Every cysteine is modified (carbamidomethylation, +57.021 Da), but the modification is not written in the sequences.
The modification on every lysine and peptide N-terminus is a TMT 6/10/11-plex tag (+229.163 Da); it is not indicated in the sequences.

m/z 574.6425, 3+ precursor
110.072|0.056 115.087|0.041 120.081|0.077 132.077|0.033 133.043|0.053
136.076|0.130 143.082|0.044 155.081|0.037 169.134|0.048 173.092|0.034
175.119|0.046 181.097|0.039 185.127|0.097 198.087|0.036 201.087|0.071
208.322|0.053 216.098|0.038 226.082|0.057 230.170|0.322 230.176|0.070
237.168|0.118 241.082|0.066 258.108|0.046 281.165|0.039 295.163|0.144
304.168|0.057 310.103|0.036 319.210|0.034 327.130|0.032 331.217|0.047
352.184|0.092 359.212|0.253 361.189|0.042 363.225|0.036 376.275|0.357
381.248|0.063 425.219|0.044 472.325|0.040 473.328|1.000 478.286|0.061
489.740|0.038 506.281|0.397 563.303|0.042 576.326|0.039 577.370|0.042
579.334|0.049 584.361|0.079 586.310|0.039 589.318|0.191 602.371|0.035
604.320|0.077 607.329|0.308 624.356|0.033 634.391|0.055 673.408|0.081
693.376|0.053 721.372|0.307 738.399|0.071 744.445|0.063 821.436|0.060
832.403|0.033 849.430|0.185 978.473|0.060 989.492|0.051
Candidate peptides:
- EFTNQEAAEPK (very high)
Elemental formula: C70[13C]8H122N16[15N]2O25 | Backbone bonds with an ion: 10 of 10 | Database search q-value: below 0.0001 | Source protein: Leucine-rich repeat flightless-interacting protein 1 (LRRFIP1, Q32MZ4) | Protein positions: 475-485 | Species: Homo sapiens | Measured neutral mass: 1720.906 Da | Residues whose order the peaks leave open: none
Fragment annotation: 376.28 y_1, 473.33 y_2, 237.17 y_2++, 602.37 y_3, 673.41 y_4, 744.45 y_5, 359.21 b_1, 506.28 b_2, 607.33 b_3, 721.37 b_4, 849.43 b_5, 978.47 b_6, 584.36 y_3-H2O, 589.32 b_3-H2O, 832.40 b_5-NH3, 331.22 a_1, 478.29 a_2, 579.33 a_3, 693.38 a_4, 821.44 a_5, 115.09 internal AA-CO, 143.08 internal AA, 173.09 internal EA-CO, 198.09 internal TN-H2O, 201.09 internal EA, 216.10 internal TN, 258.11 internal QE, 120.08 immonium F, 230.17 whole tag

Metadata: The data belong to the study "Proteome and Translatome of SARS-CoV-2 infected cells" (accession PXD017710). Derived from Homo sapiens. Digestion enzyme: trypsin. Instrument used: Q Exactive HF. Fragmentation used: HCD.